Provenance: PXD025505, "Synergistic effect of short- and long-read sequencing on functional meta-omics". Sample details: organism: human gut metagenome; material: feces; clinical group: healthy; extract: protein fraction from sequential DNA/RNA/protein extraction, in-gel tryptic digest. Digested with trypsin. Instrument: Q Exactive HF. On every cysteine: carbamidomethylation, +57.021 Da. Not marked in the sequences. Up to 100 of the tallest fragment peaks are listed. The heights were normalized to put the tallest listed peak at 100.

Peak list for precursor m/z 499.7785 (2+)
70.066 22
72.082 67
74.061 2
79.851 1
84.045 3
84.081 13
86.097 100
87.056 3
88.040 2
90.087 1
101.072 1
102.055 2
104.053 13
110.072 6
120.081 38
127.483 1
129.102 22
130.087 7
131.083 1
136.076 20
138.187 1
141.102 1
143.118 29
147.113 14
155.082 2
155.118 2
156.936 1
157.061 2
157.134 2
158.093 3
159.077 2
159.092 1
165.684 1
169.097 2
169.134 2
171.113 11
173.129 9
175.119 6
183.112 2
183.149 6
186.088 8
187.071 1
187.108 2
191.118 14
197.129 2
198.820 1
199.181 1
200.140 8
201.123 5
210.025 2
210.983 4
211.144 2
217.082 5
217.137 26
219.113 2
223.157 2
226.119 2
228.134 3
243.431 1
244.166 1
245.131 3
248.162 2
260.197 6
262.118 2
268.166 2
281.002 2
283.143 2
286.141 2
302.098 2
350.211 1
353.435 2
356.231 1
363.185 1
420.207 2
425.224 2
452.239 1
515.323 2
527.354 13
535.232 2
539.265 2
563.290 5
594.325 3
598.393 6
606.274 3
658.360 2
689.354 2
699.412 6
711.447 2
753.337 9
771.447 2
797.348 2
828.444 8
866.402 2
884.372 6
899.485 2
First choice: VADDAPGLLK [0.99]
Modifications: none
Elemental formula: C44H75N11O15
Calculated monoisotopic mass: 997.5444 Da
Order not shown by the fragments: P6-L8
What each peak is: 147.113 -> y1 | 260.197 -> y2 | 527.354 -> y5 | 598.393 -> y6 | 828.444 -> y8 | 899.485 -> y9 | 171.113 -> b2 | 286.141 -> b3 | 129.102 -> y1-H2O | 130.087 -> y1-NH3 | 143.118 -> a2 | 141.102 -> internal-AP-CO | 155.082 -> internal-PG | 159.077 -> internal-AD-CO | 169.097 -> internal-AP | 187.071 -> internal-AD | 226.119 -> internal-APG | 268.166 -> internal-PGL | 302.098 -> internal-ADD | 70.066 -> imm. P | 72.082 -> imm. V | 84.081 -> imm. K-NH3 | 86.097 -> imm. L/I | 88.040 -> imm. D